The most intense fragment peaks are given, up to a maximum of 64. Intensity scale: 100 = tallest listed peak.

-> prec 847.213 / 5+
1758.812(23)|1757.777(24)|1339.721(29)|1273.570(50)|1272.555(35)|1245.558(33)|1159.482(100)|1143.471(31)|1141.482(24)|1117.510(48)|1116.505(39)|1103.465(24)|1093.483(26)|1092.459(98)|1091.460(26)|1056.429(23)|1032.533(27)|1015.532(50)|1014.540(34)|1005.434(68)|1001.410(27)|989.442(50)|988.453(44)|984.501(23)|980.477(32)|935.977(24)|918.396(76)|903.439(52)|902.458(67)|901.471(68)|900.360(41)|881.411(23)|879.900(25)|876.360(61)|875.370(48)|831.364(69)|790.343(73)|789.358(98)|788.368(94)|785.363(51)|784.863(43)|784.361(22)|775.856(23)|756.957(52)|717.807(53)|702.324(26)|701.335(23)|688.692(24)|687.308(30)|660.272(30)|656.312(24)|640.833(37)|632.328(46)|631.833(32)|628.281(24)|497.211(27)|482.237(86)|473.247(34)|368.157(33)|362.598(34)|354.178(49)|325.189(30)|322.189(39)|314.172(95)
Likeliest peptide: HGSTNYSQLQQ[Deamidated]QQQQPQQQPQQQSSPQVIISNNNSPR, probability 40%; alternatively HGSTNYSQLQ[Deamidated]QQQQQPQQQPQQQSSPQVIISNNNSPR, probability 25%; alternatively HGSTNYSQLQQQ[Deamidated]QQQPQQQPQQQSSPQVIISNNNSPR, probability 5%; alternatively HGSTNYSQ[Deamidated]LQQQQQQPQQQPQQQSSPQVIISNNNSPR, probability 5%; alternatively something else, probability 25%
Positional isomers that this scan does not fully resolve.
Fragment assignments (top candidate):
| m/z | ion |
|---|---|
| 788.37 | y7 |
| 875.37 | b8 |
| 1117.51 | b10 isotope |
| 988.45 | b9 |
| 1116.51 | b10 |
| 473.25 | y4 |
| 1014.54 | y9 |
| 1245.56 | b11 |
| 660.27 | b6 |
| 687.31 | b12^2 |
| 497.21 | b5 |
| 1757.78 | b15 |
| 701.34 | y6 |

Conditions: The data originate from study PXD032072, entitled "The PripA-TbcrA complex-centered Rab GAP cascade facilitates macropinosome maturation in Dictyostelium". Species: Dictyostelium discoideum. Protease: trypsin. Fragmentation was carried out by HCD, with Q Exactive as the instrument.